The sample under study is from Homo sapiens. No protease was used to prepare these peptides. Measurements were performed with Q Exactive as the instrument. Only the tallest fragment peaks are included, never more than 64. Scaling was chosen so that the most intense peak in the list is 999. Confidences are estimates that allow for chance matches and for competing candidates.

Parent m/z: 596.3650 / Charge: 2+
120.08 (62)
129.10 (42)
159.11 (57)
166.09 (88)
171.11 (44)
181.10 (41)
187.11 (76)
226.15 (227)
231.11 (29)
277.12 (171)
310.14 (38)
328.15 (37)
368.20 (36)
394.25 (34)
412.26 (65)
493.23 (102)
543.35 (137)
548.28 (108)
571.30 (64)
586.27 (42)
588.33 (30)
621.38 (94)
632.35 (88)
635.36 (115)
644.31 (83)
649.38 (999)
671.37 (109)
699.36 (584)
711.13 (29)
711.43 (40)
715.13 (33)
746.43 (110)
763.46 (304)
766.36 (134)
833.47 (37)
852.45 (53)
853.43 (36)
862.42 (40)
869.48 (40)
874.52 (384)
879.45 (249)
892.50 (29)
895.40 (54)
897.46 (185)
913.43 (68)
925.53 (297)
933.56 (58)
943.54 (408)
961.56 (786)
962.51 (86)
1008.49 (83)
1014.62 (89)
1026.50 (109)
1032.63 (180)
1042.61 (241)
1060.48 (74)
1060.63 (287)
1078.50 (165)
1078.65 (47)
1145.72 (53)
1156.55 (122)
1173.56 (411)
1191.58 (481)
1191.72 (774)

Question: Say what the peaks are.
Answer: 368.20 [b_3]; 394.25 [internal-PAPK]; 412.26 [internal-PKSV]; 543.35 [y_5]; 621.38 [a_6]; 632.35 [b_6-NH3]; 649.38 [b_6]; 711.43 [y_7]; 746.43 [b_7]; 874.52 [b_8]; 933.56 [a_9]; 943.54 [b_9-H2O]; 961.56 [b_9]; 1032.63 [a_10]; 1042.61 [b_10-H2O]; 1060.63 [b_10]; 1191.72 [parent]

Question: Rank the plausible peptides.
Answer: NPRLPAPKSVL
Confidence in the match: confident, 99%
Probably co-isolated: LPRGM(ox)QPTEF, charge 2, m/z 596.30; its peaks: 166.09 [y_1]; 493.23 [y_4]; 571.30 [b_5]; 699.36 [b_6]; 897.46 [b_8]; 1026.50 [b_9]; 1078.50 [y_9]